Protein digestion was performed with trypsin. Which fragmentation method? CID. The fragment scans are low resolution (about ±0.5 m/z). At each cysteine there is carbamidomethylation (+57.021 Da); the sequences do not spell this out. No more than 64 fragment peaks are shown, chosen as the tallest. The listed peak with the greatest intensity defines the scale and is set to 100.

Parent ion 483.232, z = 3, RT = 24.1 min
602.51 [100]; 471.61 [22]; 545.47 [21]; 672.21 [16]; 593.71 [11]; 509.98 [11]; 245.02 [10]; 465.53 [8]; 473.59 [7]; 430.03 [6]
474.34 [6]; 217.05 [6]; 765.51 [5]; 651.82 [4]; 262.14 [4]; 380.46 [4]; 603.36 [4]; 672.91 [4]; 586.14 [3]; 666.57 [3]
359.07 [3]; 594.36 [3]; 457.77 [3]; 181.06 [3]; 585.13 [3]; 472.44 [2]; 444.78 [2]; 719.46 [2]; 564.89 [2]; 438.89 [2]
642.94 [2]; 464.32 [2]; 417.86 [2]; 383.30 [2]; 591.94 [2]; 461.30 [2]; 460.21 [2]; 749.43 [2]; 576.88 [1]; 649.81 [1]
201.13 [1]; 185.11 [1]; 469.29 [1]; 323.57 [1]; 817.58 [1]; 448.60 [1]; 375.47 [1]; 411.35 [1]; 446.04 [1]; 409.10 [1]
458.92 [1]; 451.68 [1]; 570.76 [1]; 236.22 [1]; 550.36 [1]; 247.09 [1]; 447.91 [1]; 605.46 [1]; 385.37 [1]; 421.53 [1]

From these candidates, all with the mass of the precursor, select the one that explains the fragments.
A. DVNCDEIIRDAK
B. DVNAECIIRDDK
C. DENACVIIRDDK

C (DENACVIIRDDK). b and y ions matched to peaks: 3 for A, 6 for B and 11 for C.

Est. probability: 0.99
Matched peaks: 217.05 -> a2+, 245.02 -> b2+, 262.14 -> y2+, 380.46 -> y6++, 509.98 -> y8++, 545.47 -> y9++, 602.51 -> y10++, 672.21 -> b6-NH3+